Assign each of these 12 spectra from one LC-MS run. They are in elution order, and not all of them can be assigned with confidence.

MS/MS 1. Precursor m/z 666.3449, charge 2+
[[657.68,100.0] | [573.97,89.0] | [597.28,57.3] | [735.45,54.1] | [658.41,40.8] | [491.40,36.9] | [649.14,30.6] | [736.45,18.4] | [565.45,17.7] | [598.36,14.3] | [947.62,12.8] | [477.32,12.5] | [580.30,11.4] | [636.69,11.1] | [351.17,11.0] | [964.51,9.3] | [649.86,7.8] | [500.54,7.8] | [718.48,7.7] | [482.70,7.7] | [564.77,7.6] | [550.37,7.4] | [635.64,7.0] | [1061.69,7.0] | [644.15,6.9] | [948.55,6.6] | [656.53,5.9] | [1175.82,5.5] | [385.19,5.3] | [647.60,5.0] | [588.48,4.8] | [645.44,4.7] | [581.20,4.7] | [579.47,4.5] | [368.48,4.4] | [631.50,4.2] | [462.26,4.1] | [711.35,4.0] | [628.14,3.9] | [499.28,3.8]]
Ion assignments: no ion series assigned
Call: no peptide assigned

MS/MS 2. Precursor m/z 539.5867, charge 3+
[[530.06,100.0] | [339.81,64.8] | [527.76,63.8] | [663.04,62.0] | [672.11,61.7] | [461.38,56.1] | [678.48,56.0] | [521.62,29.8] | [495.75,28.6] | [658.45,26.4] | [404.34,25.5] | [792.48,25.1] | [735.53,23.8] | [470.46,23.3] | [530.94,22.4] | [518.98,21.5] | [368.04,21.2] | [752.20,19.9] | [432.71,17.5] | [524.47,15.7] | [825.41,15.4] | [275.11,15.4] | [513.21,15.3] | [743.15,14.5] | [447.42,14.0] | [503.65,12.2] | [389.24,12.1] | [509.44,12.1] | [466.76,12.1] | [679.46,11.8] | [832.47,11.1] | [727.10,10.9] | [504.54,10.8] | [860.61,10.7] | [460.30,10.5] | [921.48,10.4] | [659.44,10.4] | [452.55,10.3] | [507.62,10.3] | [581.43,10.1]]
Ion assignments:
m/z 275.11: b3
m/z 339.81: y6^2
m/z 404.34: b9-H2O^2
m/z 432.71: b10-H2O^2
m/z 447.42: y9^2
m/z 461.38: b11-H2O^2
m/z 470.46: b11^2
m/z 518.98: b12^2
m/z 524.47: y4
m/z 581.43: y5
m/z 663.04: y14-H2O^2
m/z 672.11: y14^2
m/z 678.48: y6
m/z 727.10: b16-H2O^2
m/z 735.53: y7
m/z 752.20: y15^2
m/z 792.48: y8
m/z 825.41: b9
m/z 921.48: b11-H2O
Call: GGC(+57.02)PHGTGTGGPGYTIK
Match confidence: 99%
Competing matches: none
Elemental formula: C68H105N21O23S
Monoisotopic mass: 1615.7413 Da
Error: -1.9 ppm
Bond coverage: 8 of 16
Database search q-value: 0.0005
Organism: Bacillus subtilis
Order not fixed by the main ion series: P4-G8, Y14-K17

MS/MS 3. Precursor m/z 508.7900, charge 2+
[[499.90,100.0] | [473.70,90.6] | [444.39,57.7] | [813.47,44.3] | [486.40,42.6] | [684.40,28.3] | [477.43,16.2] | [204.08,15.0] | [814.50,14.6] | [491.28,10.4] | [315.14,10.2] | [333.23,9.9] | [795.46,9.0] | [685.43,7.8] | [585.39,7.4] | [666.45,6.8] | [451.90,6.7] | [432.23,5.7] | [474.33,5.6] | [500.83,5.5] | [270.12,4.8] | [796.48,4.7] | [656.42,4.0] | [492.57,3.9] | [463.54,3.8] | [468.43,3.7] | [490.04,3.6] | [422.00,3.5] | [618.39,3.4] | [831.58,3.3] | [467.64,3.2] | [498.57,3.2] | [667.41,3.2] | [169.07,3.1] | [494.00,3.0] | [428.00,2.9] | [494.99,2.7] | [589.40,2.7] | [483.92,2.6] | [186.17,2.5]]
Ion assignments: no ion series assigned
Call: unknown

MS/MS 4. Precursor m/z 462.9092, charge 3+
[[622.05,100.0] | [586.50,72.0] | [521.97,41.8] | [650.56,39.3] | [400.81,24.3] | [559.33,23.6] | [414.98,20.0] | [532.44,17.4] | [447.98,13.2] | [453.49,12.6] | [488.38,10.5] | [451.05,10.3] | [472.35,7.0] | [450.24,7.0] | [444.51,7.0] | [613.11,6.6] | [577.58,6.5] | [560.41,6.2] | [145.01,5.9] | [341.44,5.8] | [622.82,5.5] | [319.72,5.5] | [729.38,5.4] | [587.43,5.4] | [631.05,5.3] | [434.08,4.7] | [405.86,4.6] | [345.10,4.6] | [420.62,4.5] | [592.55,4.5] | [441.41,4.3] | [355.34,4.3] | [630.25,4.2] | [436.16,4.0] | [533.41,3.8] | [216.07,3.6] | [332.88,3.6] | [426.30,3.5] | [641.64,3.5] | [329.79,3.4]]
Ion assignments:
m/z 145.01: b2
m/z 216.07: b3
m/z 341.44: y2
m/z 345.10: b4
m/z 414.98: b8^2
m/z 426.30: b5-H2O
m/z 472.35: y7^2
m/z 488.38: y3
m/z 521.97: y8^2
m/z 559.33: y4
m/z 560.41: y4 iso1
m/z 586.50: y9^2
m/z 622.05: y10^2
m/z 650.56: y11^2
m/z 729.38: b7
Call: SGAEVREVAFH(+57.02)K
Match confidence: 70%
Competing matches: none

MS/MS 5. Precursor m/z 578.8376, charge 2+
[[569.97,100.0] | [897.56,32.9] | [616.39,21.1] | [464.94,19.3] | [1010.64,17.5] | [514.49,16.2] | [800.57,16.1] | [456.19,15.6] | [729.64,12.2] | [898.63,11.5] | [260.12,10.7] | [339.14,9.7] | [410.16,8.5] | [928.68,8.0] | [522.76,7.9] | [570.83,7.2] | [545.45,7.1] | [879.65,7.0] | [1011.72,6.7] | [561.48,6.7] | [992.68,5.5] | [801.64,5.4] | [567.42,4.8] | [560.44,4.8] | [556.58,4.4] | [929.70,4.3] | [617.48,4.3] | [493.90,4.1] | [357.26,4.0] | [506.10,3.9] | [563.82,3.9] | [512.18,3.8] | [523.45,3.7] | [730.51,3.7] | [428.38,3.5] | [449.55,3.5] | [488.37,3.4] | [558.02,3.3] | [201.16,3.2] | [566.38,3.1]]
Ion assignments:
m/z 201.16: a2
m/z 260.12: y2
m/z 339.14: b3-H2O
m/z 357.26: b3
m/z 410.16: b4-H2O
m/z 428.38: b4
m/z 464.94: y8^2
m/z 514.49: y9^2
m/z 523.45: b5-H2O
m/z 545.45: y4
m/z 569.97: p-H2O^2
m/z 616.39: y5
m/z 617.48: y5 iso1
m/z 729.64: y6
m/z 730.51: y6 iso1
m/z 800.57: y7
m/z 801.64: y7 iso1
m/z 879.65: b8-H2O
m/z 897.56: b8
m/z 898.63: b8 iso1
m/z 928.68: y8
m/z 929.70: y8 iso1
m/z 992.68: b9-H2O
m/z 1010.64: b9
m/z 1011.72: b9 iso1
Call: Q(+0.98)VQAIAREIK
Match confidence: 95%
Competing matches: none
Elemental formula: C50H89N15O16
Monoisotopic mass: 1155.6612 Da
Error: -0.5 ppm
Bond coverage: 8 of 9
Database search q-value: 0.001
Organism: Bacillus subtilis
Order not fixed by the main ion series: R7-E8

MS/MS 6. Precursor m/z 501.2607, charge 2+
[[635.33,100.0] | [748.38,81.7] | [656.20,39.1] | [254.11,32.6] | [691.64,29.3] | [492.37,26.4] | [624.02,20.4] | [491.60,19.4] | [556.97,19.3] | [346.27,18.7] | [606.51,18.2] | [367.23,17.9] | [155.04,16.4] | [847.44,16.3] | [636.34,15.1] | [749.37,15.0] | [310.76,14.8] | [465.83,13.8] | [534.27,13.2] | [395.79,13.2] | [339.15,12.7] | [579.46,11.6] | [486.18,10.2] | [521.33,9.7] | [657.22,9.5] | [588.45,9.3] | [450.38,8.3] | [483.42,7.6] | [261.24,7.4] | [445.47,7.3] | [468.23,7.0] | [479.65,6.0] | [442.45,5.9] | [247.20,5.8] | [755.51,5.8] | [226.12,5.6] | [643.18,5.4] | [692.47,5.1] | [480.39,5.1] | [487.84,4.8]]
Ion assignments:
m/z 155.04: b2
m/z 226.12: a3
m/z 254.11: b3
m/z 367.23: b4
m/z 468.23: b5
m/z 492.37: p-H2O^2
m/z 534.27: y4
m/z 635.33: y5
m/z 636.34: y5 iso1
m/z 748.38: y6
m/z 749.37: y6 iso1
m/z 847.44: y7
Call: (+26.02)-AGVITEEEK
Match confidence: 80%
Competing matches: none

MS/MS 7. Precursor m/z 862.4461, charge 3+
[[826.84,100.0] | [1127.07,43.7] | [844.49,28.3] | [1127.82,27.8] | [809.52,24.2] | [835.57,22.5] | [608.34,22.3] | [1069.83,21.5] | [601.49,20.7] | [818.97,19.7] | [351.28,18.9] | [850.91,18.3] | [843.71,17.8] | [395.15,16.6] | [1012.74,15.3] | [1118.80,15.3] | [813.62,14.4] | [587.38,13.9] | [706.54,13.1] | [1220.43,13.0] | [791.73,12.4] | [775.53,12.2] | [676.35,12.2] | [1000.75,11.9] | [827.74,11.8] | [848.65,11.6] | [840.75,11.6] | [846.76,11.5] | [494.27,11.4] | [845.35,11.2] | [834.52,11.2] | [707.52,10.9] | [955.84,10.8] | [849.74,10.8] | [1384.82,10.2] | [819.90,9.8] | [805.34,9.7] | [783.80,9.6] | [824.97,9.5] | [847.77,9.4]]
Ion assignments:
m/z 395.15: b4-NH3 or y7^2
m/z 601.49: b10^2
m/z 676.35: y6
m/z 706.54: b12^2
m/z 791.73: b14^2
m/z 824.97: y22^3
m/z 848.65: b15^2
m/z 955.84: b17^2
m/z 1012.74: b18^2
m/z 1069.83: b19^2
m/z 1127.07: b20^2
m/z 1220.43: b22^2
m/z 1384.82: y13
Call: IARAIRDEFEPIGLNTLNNN(+0.98)GQ(+0.98)K
Match confidence: 60%
Competing matches: IARAIRDEFEPIGLNTLNN(+0.98)N(+0.98)GQK (confidence 15%); IARAIRDEFEPIGLNTLN(+0.98)NN(+0.98)GQK (confidence 10%)
The site of the modification is ambiguous.

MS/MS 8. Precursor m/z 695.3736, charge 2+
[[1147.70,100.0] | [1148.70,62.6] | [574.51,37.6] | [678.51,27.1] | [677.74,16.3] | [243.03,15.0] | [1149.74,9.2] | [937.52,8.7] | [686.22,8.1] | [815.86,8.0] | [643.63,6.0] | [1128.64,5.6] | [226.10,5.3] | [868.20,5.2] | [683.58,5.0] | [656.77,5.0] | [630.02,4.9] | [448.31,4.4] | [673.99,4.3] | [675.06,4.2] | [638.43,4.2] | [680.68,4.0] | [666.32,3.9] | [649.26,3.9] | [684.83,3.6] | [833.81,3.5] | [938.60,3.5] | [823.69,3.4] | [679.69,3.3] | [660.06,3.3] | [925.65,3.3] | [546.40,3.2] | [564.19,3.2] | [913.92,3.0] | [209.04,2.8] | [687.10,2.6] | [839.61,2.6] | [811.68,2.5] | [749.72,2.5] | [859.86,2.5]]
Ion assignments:
m/z 226.10: b2-NH3
m/z 243.03: b2
m/z 448.31: y4
m/z 574.51: y10^2
m/z 638.43: y11^2
m/z 686.22: p-H2O^2
m/z 925.65: b8-NH3
m/z 937.52: y8
m/z 938.60: y8 iso1
m/z 1147.70: y10
m/z 1148.70: y10 iso1
Call: NQPINDFLSLTK
Match confidence: 80%
Competing matches: none

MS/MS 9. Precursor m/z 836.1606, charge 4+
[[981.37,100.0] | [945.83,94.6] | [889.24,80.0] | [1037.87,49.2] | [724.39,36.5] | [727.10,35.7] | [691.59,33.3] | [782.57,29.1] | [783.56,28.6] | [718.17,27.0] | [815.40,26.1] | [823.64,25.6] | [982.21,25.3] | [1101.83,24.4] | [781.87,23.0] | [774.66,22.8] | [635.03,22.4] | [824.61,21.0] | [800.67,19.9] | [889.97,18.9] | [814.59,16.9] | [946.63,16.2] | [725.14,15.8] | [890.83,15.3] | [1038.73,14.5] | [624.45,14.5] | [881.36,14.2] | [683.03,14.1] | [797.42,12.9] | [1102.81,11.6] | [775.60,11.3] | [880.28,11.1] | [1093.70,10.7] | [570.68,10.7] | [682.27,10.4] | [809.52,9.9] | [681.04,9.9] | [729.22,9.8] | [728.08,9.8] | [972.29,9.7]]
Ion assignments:
m/z 624.45: y10^2
m/z 635.03: b12^2
m/z 681.04: y11^2
m/z 691.59: b13^2
m/z 724.39: y12^2
m/z 727.10: b14^2
m/z 815.40: b8
m/z 889.24: y15^2
m/z 945.83: y16^2
m/z 981.37: y17^2
m/z 1037.87: y18^2
m/z 1101.83: y19^2
Call: THESDTGSPEVQIAILTDSINNLNEHLRTH
Match confidence: 90%
Competing matches: none
Elemental formula: C140H225N43O52
Monoisotopic mass: 3340.6284 Da
Error: -4.5 ppm
Bond coverage: 9 of 29
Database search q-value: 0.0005
Organism: Bacillus subtilis
Order not fixed by the main ion series: T1-S8, P9-V11, L16-D18, N21-H30

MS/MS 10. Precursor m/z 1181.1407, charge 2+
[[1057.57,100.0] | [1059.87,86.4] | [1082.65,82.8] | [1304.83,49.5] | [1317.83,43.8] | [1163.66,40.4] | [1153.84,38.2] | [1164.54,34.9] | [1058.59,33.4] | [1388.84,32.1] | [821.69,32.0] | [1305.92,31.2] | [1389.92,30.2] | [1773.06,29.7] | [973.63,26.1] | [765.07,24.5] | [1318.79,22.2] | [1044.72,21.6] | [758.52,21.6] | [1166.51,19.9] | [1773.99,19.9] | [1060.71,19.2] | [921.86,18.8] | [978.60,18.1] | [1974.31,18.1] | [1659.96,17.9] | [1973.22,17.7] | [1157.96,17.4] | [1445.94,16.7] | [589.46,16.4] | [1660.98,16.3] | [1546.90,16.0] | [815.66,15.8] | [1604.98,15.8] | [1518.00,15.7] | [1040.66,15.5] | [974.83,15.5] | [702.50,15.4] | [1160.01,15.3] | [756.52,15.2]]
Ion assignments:
m/z 589.46: y5
m/z 702.50: y6
m/z 758.52: b7
m/z 815.66: y7
m/z 973.63: y9
m/z 1040.66: b10-NH3
m/z 1044.72: y10
m/z 1057.57: b10
m/z 1058.59: b10 iso1
m/z 1059.87: y20^2
m/z 1157.96: y11
m/z 1304.83: y12
m/z 1305.92: y12 iso1
m/z 1317.83: b12
m/z 1318.79: b12 iso1
m/z 1388.84: b13
m/z 1389.92: b13 iso1
m/z 1445.94: b14
m/z 1546.90: b15
m/z 1659.96: b16
m/z 1660.98: b16 iso1
m/z 1773.06: b17
m/z 1773.99: b17 iso1
m/z 1973.22: b19
m/z 1974.31: b19 iso1
Call: NETGSLRSPDFIAGTLLSLLEK
Match confidence: 99%
Competing matches: none
Elemental formula: C104H173N27O35
Monoisotopic mass: 2360.2587 Da
Error: +3.4 ppm
Bond coverage: 11 of 21
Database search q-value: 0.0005
Organism: Bacillus subtilis
Order not fixed by the main ion series: N1-E2, T3-R7, S8-D10, S18-L19, L20-K22

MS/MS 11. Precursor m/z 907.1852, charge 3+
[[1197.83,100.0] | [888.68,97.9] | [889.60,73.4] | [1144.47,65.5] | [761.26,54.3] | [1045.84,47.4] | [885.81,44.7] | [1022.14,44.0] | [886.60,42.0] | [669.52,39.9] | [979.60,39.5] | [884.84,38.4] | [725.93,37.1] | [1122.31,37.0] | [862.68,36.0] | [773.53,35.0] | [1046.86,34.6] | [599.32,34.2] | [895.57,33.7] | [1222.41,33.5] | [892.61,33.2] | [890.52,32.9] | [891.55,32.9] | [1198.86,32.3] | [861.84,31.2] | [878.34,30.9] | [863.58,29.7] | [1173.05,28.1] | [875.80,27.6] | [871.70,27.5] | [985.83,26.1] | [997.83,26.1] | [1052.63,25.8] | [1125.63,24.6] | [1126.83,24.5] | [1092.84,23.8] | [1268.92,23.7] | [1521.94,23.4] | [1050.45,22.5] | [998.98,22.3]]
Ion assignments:
m/z 773.53: b7
m/z 1122.31: y22^2
m/z 1144.47: b22^2
Call: ALYKALIASGIQIPNYGSVLLTVADK isolated at M+1
Match confidence: 25%
Competing matches: none

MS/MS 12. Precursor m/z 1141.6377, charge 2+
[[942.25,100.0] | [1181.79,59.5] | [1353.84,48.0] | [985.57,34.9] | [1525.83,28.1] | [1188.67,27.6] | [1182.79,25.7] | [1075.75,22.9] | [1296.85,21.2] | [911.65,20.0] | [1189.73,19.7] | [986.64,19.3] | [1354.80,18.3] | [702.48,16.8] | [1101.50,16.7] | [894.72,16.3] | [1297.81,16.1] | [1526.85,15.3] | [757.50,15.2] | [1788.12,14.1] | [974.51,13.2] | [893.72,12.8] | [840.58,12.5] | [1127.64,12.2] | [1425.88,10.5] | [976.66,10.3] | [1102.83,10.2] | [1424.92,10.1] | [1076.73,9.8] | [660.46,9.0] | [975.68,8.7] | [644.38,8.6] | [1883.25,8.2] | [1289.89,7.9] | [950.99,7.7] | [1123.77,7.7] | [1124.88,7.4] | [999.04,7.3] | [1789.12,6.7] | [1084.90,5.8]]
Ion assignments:
m/z 644.38: b5
m/z 660.46: y6
m/z 757.50: b6
m/z 840.58: b7-H2O
m/z 893.72: y17^2
m/z 911.65: b8-H2O
m/z 942.25: y18^2
m/z 985.57: y9
m/z 986.64: b9
m/z 999.04: y19^2
m/z 1181.79: y11
m/z 1182.79: y11 iso1
m/z 1296.85: y12
m/z 1297.81: b12
m/z 1353.84: y13
m/z 1354.80: y13 iso1
m/z 1424.92: y14
m/z 1425.88: y14 iso1
m/z 1525.83: y15
m/z 1526.85: y15 iso1
m/z 1883.25: y18
Call: (+26.02)-LFIPFITAGDPVPEVSIELAK
Match confidence: 85%
Competing matches: none
Monoisotopic mass: 2281.2610 Da
Error: -0.1 ppm
Bond coverage: 11 of 20
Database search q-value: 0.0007
Organism: Bacillus subtilis
Order not fixed by the main ion series: L1-F2, P11-V12, P13-V15, S16-K21

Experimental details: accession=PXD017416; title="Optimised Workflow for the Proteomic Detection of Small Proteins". Species: Bacillus subtilis subsp. subtilis str. 168. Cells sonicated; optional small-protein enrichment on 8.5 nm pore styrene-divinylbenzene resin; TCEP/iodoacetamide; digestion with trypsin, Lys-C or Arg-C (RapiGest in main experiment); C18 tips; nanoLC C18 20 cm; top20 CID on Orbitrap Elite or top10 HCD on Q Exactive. Conditions of this sample: strain: 168 trp+; material: cells (intracellular proteins); extract: Lys-C digest; method: LTQ Orbitrap Elite, CID. For digestion, trypsin was used. Spectra were acquired by CID fragmentation. The fragment scans are low resolution (about ±0.5 m/z).